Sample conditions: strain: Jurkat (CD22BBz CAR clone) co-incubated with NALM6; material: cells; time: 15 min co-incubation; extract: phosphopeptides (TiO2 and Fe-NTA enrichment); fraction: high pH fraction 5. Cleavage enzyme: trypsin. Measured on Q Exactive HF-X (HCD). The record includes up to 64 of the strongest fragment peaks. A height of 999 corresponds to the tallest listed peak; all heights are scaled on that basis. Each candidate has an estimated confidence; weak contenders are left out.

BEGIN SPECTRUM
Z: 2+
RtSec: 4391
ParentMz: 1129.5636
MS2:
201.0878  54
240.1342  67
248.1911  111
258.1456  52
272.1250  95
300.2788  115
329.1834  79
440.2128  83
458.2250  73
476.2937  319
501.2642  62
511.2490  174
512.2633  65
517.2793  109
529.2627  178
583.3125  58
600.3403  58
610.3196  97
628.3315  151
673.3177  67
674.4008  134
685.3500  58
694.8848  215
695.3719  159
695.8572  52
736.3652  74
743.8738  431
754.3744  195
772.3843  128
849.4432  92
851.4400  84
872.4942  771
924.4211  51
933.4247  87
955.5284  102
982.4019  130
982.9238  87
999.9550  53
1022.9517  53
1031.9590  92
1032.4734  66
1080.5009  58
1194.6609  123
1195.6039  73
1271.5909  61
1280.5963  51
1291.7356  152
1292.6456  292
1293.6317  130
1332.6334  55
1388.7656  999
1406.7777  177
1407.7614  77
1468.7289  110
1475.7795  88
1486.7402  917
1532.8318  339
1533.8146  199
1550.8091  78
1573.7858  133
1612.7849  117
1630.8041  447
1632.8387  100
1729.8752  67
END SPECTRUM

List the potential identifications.
1. GSLAEAVGSPPPAAT(+79.97)PTPTPPTR(+6.02) 99%

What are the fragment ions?
internal AE 201.0878, b3-H2O 240.1342, b3 258.1456, internal AEA 272.1250, b4 329.1834, b5-H2O 440.2128, b5 458.2250, y4 476.2937, a6 501.2642, b6-H2O 511.2490, b6 529.2627, a7 600.3403, b7-H2O 610.3196, b7 628.3315, y6 674.4008, b8 685.3500, y14-H3PO4 2+ 694.8848, y14 2+ 743.8738, b9-H2O 754.3744, b9 772.3843, b10-H2O 851.4400, y8 872.4942, y9-H3PO4 955.5284, y12-H3PO4 1194.6609, y11 1195.6039, y12 1292.6456, y14-H3PO4 1388.7656, y14-H2O 1468.7289, y15-H3PO4 1475.7795, y14 1486.7402, y16-H3PO4 1532.8318, y15 1573.7858, y16-H2O 1612.7849, y16 1630.8041, y17 1729.8752

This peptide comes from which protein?
Epsin-1 (EPN1, Q9Y6I3), residues 446 to 468.

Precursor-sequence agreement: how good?
A theoretical m/z of 1129.5616 puts the error at +1.7 ppm.